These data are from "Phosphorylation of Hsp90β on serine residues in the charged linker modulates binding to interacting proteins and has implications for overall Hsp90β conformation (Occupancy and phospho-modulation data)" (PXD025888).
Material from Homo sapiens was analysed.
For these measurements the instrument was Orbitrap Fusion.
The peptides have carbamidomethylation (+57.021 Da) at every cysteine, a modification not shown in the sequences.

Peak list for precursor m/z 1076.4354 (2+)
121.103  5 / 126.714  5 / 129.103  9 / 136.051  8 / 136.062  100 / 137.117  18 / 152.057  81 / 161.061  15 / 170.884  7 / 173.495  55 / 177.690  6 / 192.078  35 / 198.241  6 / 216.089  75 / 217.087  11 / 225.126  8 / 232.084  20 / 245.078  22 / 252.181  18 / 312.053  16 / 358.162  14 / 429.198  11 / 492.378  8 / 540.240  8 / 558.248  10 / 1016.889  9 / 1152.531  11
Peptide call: unknown